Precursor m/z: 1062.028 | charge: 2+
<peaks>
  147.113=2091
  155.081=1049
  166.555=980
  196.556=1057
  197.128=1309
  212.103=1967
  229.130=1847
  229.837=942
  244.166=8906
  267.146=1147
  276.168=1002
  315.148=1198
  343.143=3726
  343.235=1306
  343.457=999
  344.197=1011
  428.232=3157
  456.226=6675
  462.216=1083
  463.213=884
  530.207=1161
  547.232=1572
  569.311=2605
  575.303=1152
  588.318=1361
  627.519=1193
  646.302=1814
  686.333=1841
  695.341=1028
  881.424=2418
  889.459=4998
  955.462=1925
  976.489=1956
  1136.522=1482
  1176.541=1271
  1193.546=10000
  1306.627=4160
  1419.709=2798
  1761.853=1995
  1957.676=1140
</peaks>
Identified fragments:
* 147.11 = y1
* 155.08 = PG internal
* 197.13 = b2-H2O
* 212.10 = PGG internal
* 244.17 = y2
* 343.14 = PGGM internal
* 343.24 = y3
* 344.20 = b3-H2O
* 456.23 = PGGML internal
* 547.23 = PGFMN internal
* 569.31 = PGGMLI internal
* 588.32 = y5
* 646.30 = PGFMNV internal
* 686.33 = b7-H2O
* 881.42 = y17(2+)
* 889.46 = y8
* 976.49 = y9
* 1136.52 = y10
* 1193.55 = y11
* 1306.63 = y12
* 1419.71 = y13
* 1761.85 = y17
Top hit: LTFPGGMLIGC(cam)SPGFMNVPK
Confidence in the match: almost certain
Modifications: carbamidomethylation on C11
Intensity explained: 74%
Organism: Sparus aurata
Neutral mass: 2122.041 Da

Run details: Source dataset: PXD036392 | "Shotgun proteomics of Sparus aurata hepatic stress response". Organism: Sparus aurata. Experimental condition: material: liver; trial: net handling; time: 45 days. Protease: trypsin. Instrument for these spectra: Q Exactive.